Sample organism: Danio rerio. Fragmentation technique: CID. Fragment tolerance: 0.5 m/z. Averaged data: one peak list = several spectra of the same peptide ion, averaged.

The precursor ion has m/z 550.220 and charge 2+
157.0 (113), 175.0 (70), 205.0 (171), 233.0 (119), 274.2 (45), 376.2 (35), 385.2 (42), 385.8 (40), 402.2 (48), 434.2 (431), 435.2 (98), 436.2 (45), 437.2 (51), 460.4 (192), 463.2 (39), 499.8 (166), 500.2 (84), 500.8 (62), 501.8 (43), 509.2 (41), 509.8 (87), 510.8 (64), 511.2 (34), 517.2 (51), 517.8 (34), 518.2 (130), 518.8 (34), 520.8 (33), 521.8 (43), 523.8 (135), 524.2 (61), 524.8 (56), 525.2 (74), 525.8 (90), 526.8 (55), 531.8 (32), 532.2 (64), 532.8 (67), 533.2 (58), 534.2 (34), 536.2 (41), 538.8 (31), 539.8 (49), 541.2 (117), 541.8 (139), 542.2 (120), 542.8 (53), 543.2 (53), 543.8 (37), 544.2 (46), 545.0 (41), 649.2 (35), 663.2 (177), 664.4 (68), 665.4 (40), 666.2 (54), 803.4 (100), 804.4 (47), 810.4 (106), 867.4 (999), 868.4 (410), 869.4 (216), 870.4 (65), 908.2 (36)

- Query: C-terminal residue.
  Arginine, written R.

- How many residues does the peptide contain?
  9 residues in total.

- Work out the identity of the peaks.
    867.4 y7
  434.2 y3
  868.4 y7 M+1
  663.2 y5
  205.0 a2
  499.8 y8++
  233.0 b2
  541.2 p-H2O++
  157.0 y1-H2O
  810.4 y6
  435.2 y3 M+1
  175.0 y1
  532.2 y4-NH3
  666.2 b6
  437.2 b4
  274.2 y2
  908.2 b8-NH3
  649.2 b6-NH3

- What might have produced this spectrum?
  TMGM(ox)NDC(cam)VR (almost certain)

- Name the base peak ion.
  You are looking at y7 at m/z 867.4, which corresponds to the last 7 residues (GMNDCVR), charge 1+.

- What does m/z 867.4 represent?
  For m/z 867.4, the assignment is y7: the last 7 residues (GMNDCVR), charge 1+.